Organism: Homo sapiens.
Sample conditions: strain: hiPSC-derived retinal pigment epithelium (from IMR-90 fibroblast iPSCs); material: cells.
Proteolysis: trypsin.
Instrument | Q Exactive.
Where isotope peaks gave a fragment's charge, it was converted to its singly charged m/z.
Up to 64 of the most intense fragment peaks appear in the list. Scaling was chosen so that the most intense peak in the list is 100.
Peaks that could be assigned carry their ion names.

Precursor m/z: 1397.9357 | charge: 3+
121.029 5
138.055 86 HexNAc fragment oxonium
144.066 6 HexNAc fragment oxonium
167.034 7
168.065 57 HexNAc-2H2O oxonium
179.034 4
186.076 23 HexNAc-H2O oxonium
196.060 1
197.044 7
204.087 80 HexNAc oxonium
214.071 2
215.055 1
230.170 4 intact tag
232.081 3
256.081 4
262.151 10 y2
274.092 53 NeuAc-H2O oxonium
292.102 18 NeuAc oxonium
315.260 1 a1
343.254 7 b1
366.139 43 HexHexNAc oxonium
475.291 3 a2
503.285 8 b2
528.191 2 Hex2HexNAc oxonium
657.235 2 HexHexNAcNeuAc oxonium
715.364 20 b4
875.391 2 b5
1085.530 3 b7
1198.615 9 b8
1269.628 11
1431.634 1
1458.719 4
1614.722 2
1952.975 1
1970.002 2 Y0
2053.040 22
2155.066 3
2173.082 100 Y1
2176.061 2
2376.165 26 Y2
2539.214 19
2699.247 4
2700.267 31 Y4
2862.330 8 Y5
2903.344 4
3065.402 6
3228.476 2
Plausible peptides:
- [TMT6plex]-LC[Carbamidomethyl]PDC[Carbamidomethyl]PLLAPLNDSR with an N-glycan of about 2222 Da, composition not settled | fairly high